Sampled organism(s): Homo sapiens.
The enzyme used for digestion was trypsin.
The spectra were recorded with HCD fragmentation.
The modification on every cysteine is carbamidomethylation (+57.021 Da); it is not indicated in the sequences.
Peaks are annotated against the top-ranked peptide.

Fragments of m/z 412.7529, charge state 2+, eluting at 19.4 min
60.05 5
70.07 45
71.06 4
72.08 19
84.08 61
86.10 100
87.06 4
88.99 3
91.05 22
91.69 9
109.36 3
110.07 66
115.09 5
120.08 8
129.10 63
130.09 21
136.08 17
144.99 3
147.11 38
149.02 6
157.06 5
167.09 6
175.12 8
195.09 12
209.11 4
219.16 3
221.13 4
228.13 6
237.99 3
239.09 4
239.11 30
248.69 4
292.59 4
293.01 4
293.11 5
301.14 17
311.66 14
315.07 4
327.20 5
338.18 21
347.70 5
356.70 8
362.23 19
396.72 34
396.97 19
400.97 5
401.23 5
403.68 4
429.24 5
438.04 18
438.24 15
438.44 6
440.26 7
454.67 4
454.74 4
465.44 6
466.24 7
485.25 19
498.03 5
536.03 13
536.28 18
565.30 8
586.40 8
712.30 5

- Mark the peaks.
    72.08 immonium V
  84.08 immonium K-NH3
  86.10 immonium L/I
  110.07 immonium H
  129.10 y1-H2O
  130.09 y1-NH3
  147.11 y1
  239.11 b2
  327.20 VQV internal
  338.18 b3
  362.23 y6²⁺
  466.24 b4
  565.30 b5
  586.40 y5

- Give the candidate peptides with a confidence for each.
  THVQVIK, 95%